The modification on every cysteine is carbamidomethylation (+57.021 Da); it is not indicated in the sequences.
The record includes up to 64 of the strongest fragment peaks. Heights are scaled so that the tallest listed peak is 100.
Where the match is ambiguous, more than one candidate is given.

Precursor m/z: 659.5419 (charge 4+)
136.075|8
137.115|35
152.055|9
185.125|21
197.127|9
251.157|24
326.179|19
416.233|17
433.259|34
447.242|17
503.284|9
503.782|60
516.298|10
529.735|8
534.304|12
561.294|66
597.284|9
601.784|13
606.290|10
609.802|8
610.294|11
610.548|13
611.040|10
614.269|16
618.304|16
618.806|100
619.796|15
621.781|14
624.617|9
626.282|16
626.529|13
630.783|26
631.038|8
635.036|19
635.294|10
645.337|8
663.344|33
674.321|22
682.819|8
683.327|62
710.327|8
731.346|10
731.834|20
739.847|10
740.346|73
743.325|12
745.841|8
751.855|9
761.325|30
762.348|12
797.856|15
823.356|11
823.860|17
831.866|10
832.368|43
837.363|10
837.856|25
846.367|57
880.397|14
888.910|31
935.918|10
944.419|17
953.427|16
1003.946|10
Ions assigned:
m/z 136.075: imm. Y
m/z 185.125: y(1)
m/z 251.157: b(2)
m/z 326.179: y(4)++
m/z 433.259: b(4)-H3PO4
m/z 447.242: y(6)++
m/z 503.782: y(7)++
m/z 529.735: b(9)-H3PO4++
m/z 534.304: b(5)-H3PO4
m/z 561.294: y(8)++
m/z 609.802: y(9)-H2O++
m/z 610.294: y(9)-NH3++
m/z 614.269: b(5)-H2O
m/z 618.806: y(9)++
m/z 635.036: p-H3PO4++++
m/z 635.294: p-H3PO4++++ 13C
m/z 663.344: b(6)-H3PO4
m/z 674.321: y(10)-H2O++
m/z 683.327: y(10)++
m/z 731.346: y(11)-H2O++
m/z 731.834: y(11)-NH3++
m/z 740.346: y(11)++
m/z 761.325: b(6)
m/z 797.856: y(12)++
m/z 832.368: y(13)-H3PO4++
m/z 888.910: y(14)-H3PO4++
m/z 953.427: y(15)-H3PO4++
m/z 1003.946: y(16)-H3PO4++
Plausible peptides:
#1 K(+8.01)NS(+79.97)ITEIS(+79.97)DNEDDLLEYHR(+10.01)R(+10.01) (95%)
Modified residues: a heavy SILAC label on K1, phosphorylation on S3, phosphorylation on S8, a heavy SILAC label on R19 and a heavy SILAC label on R20 | Elemental formula: C84[13C]18H165N21[15N]10O45P2 | Precursor error: +1.0 ppm | Protein: Pleckstrin homology-like domain family B member 1 (PHLDB1, Q86UU1) | Location: 576-595 | Taxon: Homo sapiens

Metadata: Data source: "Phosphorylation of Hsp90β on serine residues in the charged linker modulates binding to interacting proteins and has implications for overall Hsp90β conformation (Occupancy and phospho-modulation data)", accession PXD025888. Sample source (organism): Homo sapiens. Acquisition instrument: Orbitrap Fusion.